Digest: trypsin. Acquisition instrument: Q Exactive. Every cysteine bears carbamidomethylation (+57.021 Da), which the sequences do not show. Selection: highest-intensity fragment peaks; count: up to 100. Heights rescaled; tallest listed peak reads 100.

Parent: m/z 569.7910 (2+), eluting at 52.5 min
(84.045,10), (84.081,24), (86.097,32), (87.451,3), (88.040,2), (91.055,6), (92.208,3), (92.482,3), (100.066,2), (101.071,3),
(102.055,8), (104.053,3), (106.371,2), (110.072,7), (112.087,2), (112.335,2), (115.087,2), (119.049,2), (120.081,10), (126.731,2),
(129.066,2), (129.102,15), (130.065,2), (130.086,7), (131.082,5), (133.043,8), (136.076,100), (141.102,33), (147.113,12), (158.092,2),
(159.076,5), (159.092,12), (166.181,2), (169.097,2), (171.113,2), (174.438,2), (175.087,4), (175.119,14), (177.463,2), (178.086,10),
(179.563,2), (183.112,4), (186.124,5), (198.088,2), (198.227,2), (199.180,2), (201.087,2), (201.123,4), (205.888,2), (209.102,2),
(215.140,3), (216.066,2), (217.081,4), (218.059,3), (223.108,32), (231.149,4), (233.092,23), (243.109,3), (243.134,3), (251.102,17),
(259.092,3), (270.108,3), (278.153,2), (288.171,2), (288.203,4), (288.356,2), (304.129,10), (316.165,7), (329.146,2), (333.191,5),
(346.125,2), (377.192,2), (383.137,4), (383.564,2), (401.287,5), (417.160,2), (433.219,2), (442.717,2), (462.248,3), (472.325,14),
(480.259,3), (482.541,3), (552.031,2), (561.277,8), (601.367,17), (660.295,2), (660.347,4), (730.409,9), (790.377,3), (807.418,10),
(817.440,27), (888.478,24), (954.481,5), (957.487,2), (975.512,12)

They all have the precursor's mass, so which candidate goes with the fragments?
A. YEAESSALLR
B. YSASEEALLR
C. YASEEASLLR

Option B. Matches among the b and y ions: 5 for A, 10 for B and 5 for C.

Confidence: near certain, 99%
Annotated peaks: y(1) = 175.119, y(2) = 288.203, y(3) = 401.287, y(4) = 472.325, y(5) = 601.367, y(6) = 730.409, y(7) = 817.440, y(8) = 888.478, y(9) = 975.512, b(2) = 251.102, y(1)-NH3 = 158.092, b(2)-H2O = 233.092, b(3)-H2O = 304.129, a(2) = 223.108, precursor-NH3++ = 561.277, internal SA-CO = 131.082, internal SA = 159.076, internal EA = 201.087, internal SE = 217.081, internal EE = 259.092, internal SEE = 346.125, internal ASEE = 417.160, imm. E-H2O = 84.045, imm. L/I = 86.097, imm. E = 102.055, imm. R-NH3 = 112.087, imm. Y = 136.076